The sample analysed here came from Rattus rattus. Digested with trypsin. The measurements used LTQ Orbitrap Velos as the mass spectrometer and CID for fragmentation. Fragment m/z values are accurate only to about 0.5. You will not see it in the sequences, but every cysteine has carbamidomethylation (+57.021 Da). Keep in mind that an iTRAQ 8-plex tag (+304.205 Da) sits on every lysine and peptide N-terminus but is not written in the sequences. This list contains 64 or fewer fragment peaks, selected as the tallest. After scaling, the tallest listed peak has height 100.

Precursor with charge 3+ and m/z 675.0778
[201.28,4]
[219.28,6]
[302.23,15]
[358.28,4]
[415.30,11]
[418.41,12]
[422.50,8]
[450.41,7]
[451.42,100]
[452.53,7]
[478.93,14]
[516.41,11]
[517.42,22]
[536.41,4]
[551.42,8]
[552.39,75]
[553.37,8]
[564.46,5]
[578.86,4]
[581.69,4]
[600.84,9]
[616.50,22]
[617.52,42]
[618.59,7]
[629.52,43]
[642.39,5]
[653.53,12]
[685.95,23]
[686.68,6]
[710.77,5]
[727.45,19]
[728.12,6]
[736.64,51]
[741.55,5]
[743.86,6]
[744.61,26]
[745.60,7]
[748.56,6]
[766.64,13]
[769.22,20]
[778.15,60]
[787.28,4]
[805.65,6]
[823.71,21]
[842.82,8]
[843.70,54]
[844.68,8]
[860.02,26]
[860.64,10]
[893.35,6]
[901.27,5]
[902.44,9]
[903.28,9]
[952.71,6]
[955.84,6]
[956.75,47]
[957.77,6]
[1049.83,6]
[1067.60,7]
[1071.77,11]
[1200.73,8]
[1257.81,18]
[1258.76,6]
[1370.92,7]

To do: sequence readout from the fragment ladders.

For precursor m/z 675.0778 and charge 3+: neutral mass 2022.212 Da.

Series: y; read from: C-terminus; start: water plus a proton (19.018):
y1 451.42: +432.40 = K(+304.21)
y2 552.39: +100.97 = T
y3 653.53: +101.14 = T
y4 766.64: +113.11 = L/I
y5 823.71: +57.07 = G
y6 952.71: +129.00 = E
y7 1067.60: +114.89 = D
The whole peptide (MH+) lies 955.62 above the last y ion, matching a stretch that the mass alone does not identify

b ions read from the N-terminal end; the starting point is a proton (1.007):
b1 418.41: +417.40 = L/I with the terminal +304.21
b2 517.42: +99.01 = V
b3 616.50: +99.08 = V
b ion 744.61: +128.11 = a gap consistent with Q, or A + G
b ion 843.70: +99.09 = V
b ion 956.75: +113.05 = L/I
b ion 1071.77: +115.02 = D
b ion 1200.73: +128.96 = E
b ion 1257.81: +57.08 = G
b ion 1370.92: +113.11 = L/I
End of the b ladder to MH+ - H2O: 634.29 = a stretch that the mass alone does not identify

Putting the steps together: LVV<gap 128.11>VLDEGLTTK. This is not a full sequence. L stands for leucine or isoleucine, which have the same mass.

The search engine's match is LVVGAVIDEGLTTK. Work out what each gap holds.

Gap 128.11 -> GA (128.059)
The whole peptide comes to 2022.219 Da, against 2022.212 measured.

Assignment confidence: almost certain, 99%
Annotation: 451.42 -> y1, 552.39 -> y2, 778.15 -> b13-H2O²⁺, 843.70 -> b6, 736.64 -> b12²⁺, 956.75 -> b7, 629.52 -> b10²⁺, 744.61 -> b5, 685.95 -> b11²⁺, 517.42 -> b2, 616.50 -> b3, 823.71 -> y5, 727.45 -> b12-H2O²⁺, 1257.81 -> b10, 478.93 -> b7²⁺, 766.64 -> y4, 418.41 -> b1, 653.53 -> y3, 1071.77 -> b8, 600.84 -> b9²⁺, 553.37 -> y2 M+1, 422.50 -> b6²⁺, 844.68 -> b6 M+1, 1200.73 -> b9, 1067.60 -> y7, 745.60 -> b5 M+1, 452.53 -> y1 M+1, 1370.92 -> b11, 805.65 -> y5-H2O, 748.56 -> y4-H2O, 957.77 -> b7 M+1, 952.71 -> y6, 1258.76 -> b10 M+1, 536.41 -> b8²⁺, 787.28 -> b13²⁺